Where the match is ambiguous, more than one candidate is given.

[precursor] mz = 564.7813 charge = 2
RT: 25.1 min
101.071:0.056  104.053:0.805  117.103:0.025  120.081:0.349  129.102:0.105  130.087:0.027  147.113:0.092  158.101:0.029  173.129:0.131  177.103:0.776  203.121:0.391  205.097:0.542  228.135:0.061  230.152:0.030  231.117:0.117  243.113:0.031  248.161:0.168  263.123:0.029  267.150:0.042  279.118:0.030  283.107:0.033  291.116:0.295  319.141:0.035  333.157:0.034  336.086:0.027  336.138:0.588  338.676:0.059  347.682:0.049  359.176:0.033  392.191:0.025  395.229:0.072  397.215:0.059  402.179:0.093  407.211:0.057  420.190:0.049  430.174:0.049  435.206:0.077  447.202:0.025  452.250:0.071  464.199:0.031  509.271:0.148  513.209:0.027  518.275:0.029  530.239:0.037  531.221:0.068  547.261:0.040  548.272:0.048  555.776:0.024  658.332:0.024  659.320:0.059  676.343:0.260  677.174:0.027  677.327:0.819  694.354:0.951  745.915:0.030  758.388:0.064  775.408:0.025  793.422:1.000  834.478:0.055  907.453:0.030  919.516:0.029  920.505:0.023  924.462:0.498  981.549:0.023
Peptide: GFMVQGGGFTK (99%)
Cleavages seen: 8 of 10
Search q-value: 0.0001
Neutral mass: 1127.548 Da
Order not fixed by the main ion series: G1-F2, Q5-G6
Ion assignments:
101.071:0.056[Q immonium]  104.053:0.805[M immonium]  117.103:0.025[n/a]  120.081:0.349[F immonium]  129.102:0.105[y1-H2O+]  130.087:0.027[y1-NH3+]  147.113:0.092[y1+]  158.101:0.029[n/a]  173.129:0.131[n/a]  177.103:0.776[a2+]  203.121:0.391[int MV-CO]  205.097:0.542[b2+]  228.135:0.061[int VQ]  230.152:0.030[y2-H2O+]  231.117:0.117[int MV]  243.113:0.031[n/a]  248.161:0.168[y2+]  263.123:0.029[n/a]  267.150:0.042[n/a]  279.118:0.030[int FM]  283.107:0.033[n/a]  291.116:0.295[n/a]  319.141:0.035[int GGGF]  333.157:0.034[n/a]  336.086:0.027[n/a]  336.138:0.588[b3+]  338.676:0.059[y7-H2O++]  347.682:0.049[y7++]  359.176:0.033[int MVQ]  392.191:0.025[n/a]  395.229:0.072[y3+]  397.215:0.059[y8++]  402.179:0.093[n/a]  407.211:0.057[a4+]  420.190:0.049[n/a]  430.174:0.049[n/a]  435.206:0.077[b4+]  447.202:0.025[n/a]  452.250:0.071[y4+]  464.199:0.031[n/a]  509.271:0.148[y5+]  513.209:0.027[n/a]  518.275:0.029[n/a]  530.239:0.037[n/a]  531.221:0.068[n/a]  547.261:0.040[n/a]  548.272:0.048[n/a]  555.776:0.024[p-H2O++]  658.332:0.024[n/a]  659.320:0.059[n/a]  676.343:0.260[y7-H2O+]  677.174:0.027[n/a]  677.327:0.819[y7-NH3+]  694.354:0.951[y7+]  745.915:0.030[n/a]  758.388:0.064[n/a]  775.408:0.025[y8-H2O+]  793.422:1.000[y8+]  834.478:0.055[n/a]  907.453:0.030[n/a]  919.516:0.029[n/a]  920.505:0.023[n/a]  924.462:0.498[y9+]  981.549:0.023[n/a]

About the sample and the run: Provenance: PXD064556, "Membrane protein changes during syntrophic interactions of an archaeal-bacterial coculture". Species in the dataset: Nitratidesulfovibrio vulgaris str. Hildenborough and Methanococcus maripaludis S2. Sample conditions: treatment: monoculture; material: whole cells; medium: CCMA medium, anaerobic, 37 °C; time: stationary phase. For digestion, trypsin was used. Peptides were fragmented with HCD and the spectra were recorded on Orbitrap Exploris 480.